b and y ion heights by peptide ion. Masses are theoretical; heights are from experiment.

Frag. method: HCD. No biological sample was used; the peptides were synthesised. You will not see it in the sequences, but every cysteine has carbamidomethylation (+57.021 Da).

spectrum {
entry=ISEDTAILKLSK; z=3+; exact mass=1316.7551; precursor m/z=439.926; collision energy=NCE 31
idx,m/z,Intensity [%],Ion
1,988.604,43,y9
2,971.541,7,b9
3,873.577,29,y8
4,772.529,47,y7
5,730.362,3,b7
6,701.492,58,y6
7,617.278,10,b6
8,602.843,100,y11(2+)
9,588.408,72,y5
10,559.327,25,y10(2+)
11,494.806,35,y9(2+)
12,475.324,40,y4
13,437.292,28,y8(2+)
14,386.768,9,y7(2+)
15,351.250,6,y6(2+)
16,347.229,35,y3
17,294.708,3,y5(2+)
18,234.145,35,y2
19,201.123,38,b2
20,147.113,39,y1
}

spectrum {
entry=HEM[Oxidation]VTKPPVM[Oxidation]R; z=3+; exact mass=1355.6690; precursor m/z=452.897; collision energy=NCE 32
idx,m/z,Intensity [%],Ion
1,844.471,2,y7
2,743.423,3,y6
3,742.355,10,b6
4,615.328,69,y5
5,614.260,19,b5
6,610.312,4,y10(2+)
7,545.791,2,y9(2+)
8,518.276,62,y4
9,513.213,27,b4
10,472.273,3,y8(2+)
11,421.223,9,y3
12,420.208,13,b7(2+)
13,414.144,18,b3
14,372.215,3,y6(2+)
15,322.154,1,y2
16,308.168,100,y5(2+)
17,307.634,7,b5(2+)
18,267.109,36,b2
19,259.641,13,y4(2+)
20,211.115,2,y3(2+)
21,207.576,2,b3(2+)
22,175.119,6,y1
}

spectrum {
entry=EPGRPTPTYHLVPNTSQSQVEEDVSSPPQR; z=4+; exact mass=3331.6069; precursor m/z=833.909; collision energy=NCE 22
idx,m/z,Intensity [%],Ion
1,1348.701,2,b12
2,1282.107,13,b23(2+)
3,1242.596,4,y11
4,1160.072,4,b21(2+)
5,1143.528,18,y10
6,1095.551,18,b20(2+)
7,1046.016,18,b19(2+)
8,1014.485,11,y9
9,981.987,7,b18(2+)
10,946.118,4,b26(3+)
11,938.471,13,b17(2+)
12,917.107,11,b25(3+)
13,888.096,18,b24(3+)
14,885.442,13,y8
15,874.442,7,b16(2+)
16,855.073,27,b23(3+)
17,830.926,4,b15(2+)
18,816.731,7,b22(3+)
19,780.402,2,b14(2+)
20,773.717,9,b21(3+)
21,770.416,9,y7
22,730.703,20,b20(3+)
23,697.680,7,b19(3+)
24,674.854,33,b12(2+)
25,671.347,53,y6
26,654.994,7,b18(3+)
27,625.320,4,b11(2+)
28,621.802,2,y11(2+)
29,584.315,36,y5
30,572.267,4,y10(2+)
31,497.283,100,y4
32,400.230,4,y3
33,249.145,24,y4(2+)
34,175.119,4,y1
}

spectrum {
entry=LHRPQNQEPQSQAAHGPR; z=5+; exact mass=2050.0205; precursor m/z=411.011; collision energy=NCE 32
idx,m/z,Intensity [%],Ion
1,1003.507,7,b8
2,874.464,4,b7
3,823.417,24,y8
4,746.406,31,b6
5,736.385,14,y7
6,632.363,16,b5
7,608.326,82,y6
8,550.783,12,b9(2+)
9,537.289,55,y5
10,524.768,21,y10(2+)
11,502.257,55,b8(2+)
12,476.241,18,y9(2+)
13,466.252,65,y4
14,437.736,100,b7(2+)
15,412.212,56,y8(2+)
16,407.251,31,b3
17,373.706,82,b6(2+)
18,350.181,19,y10(3+)
19,329.193,95,y3
20,316.685,6,b5(2+)
21,304.667,20,y6(2+)
22,272.172,24,y2
23,269.148,13,y5(2+)
24,251.150,45,b2
25,233.630,41,y4(2+)
26,175.119,42,y1
}

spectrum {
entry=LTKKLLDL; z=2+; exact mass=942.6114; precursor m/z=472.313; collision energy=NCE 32
idx,m/z,Intensity [%],Ion
1,830.535,60,y7
2,812.524,23,b7
3,729.487,78,y6
4,697.497,23,b6
5,601.392,37,y5
6,584.413,48,b5
7,473.297,2,y4
8,471.329,24,b4
9,415.771,100,y7(2+)
10,406.766,37,b7(2+)
11,365.247,10,y6(2+)
12,360.213,4,y3
13,349.252,3,b6(2+)
14,343.234,6,b3
15,247.129,48,y2
16,215.139,26,b2
17,132.102,31,y1
}

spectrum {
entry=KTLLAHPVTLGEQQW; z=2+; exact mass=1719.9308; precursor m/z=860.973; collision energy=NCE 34
idx,m/z,Intensity [%],Ion
1,1388.790,11,b13
2,1265.627,1,y11
3,1260.731,25,b12
4,1194.590,2,y10
5,1131.688,13,b11
6,1074.667,20,b10
7,1057.531,5,y9
8,961.583,11,b9
9,861.410,6,y7
10,860.535,23,b8
11,761.467,7,b7
12,760.362,2,y6
13,758.928,3,b14(2+)
14,694.898,10,b13(2+)
15,664.414,100,b6
16,630.869,15,b12(2+)
17,566.348,8,b11(2+)
18,537.837,3,b10(2+)
19,527.355,16,b5
20,481.295,10,b9(2+)
21,461.214,3,y3
22,456.318,6,b4
23,430.771,4,b8(2+)
24,343.234,5,b3
25,333.156,16,y2
26,230.150,6,b2
27,205.097,35,y1
}

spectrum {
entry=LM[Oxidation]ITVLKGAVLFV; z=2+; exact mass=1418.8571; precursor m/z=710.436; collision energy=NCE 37
idx,m/z,Intensity [%],Ion
1,1155.717,3,b11
2,1046.661,4,y10
3,1042.633,16,b10
4,943.565,16,b9
5,872.527,5,b8
6,846.545,5,y8
7,815.506,2,b7
8,733.461,6,y7
9,687.411,10,b6
10,574.327,20,b5
11,475.258,9,b4
12,472.286,8,b9(2+)
13,374.211,17,b3
14,367.234,8,y7(2+)
15,265.155,66,y2
16,261.127,100,b2
17,118.086,7,y1
}

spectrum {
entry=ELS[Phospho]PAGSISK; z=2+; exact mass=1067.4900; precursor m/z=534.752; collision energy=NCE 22
idx,m/z,Intensity [%],Ion
1,922.392,2,b9
2,826.371,52,y8
3,659.372,100,y7
4,562.320,22,y6
5,491.282,70,y5
6,470.231,7,y9(2+)
7,434.261,19,y4
8,413.689,15,y8(2+)
9,410.132,23,b3
10,347.229,13,y3
11,330.190,22,y7(2+)
12,243.134,32,b2
13,234.145,44,y2
14,147.113,16,y1
}

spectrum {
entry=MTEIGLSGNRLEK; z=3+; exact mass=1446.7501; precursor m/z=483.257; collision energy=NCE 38
idx,m/z,Intensity [%],Ion
1,1086.627,15,y10
2,973.543,82,y9
3,916.521,16,y8
4,803.437,100,y7
5,716.405,35,y6
6,659.383,7,y5
7,658.862,3,y12(2+)
8,608.338,4,y11(2+)
9,545.341,4,y4
10,543.817,18,y10(2+)
11,487.275,36,y9(2+)
12,458.764,11,y8(2+)
13,402.222,25,y7(2+)
14,389.239,5,y3
15,362.138,5,b3
16,358.706,3,y6(2+)
17,276.155,6,y2
18,233.095,17,b2
19,147.113,20,y1
}